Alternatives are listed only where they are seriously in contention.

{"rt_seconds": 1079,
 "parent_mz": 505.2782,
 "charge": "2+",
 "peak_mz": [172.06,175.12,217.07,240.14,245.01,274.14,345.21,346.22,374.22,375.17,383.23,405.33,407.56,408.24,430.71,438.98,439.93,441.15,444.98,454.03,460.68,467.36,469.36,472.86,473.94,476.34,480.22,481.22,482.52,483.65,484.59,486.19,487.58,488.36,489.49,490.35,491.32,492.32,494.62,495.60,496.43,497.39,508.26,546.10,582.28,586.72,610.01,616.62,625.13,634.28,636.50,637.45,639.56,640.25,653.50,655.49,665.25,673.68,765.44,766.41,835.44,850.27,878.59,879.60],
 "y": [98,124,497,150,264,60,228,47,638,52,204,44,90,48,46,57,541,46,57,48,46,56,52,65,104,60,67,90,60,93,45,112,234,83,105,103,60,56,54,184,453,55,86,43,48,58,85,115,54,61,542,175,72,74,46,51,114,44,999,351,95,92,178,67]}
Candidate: MLEKYAVR
Estimated confidence: secure, 99%
Also possible: nothing close
Modifications: none | Precursor error: -0.8 ppm | Bonds covered: 7 of 7 | Species: Bacillus subtilis | Neutral mass: 1008.542 Da | Stretches of unproven order: none
Marked peaks: 175.12 y1, 274.14 y2, 345.21 y3, 508.26 y4, 636.50 y5, 765.44 y6, 383.23 y6++, 878.59 y7, 439.93 y7++, 245.01 b2, 374.22 b3, 665.25 b5, 835.44 b7, 217.07 a2, 496.43 p-H2O++, 375.17 b3 isotope, 637.45 y5 isotope, 766.41 y6 isotope, 879.60 y7 isotope

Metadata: The sample under study is from Bacillus subtilis subsp. subtilis str. 168. Sample conditions: strain: 168 trp+; material: cells (intracellular proteins); extract: Arg-C digest; method: LTQ Orbitrap Elite, CID. Fragmented by CID. Fragment masses are of low resolution, good to about 0.5 m/z.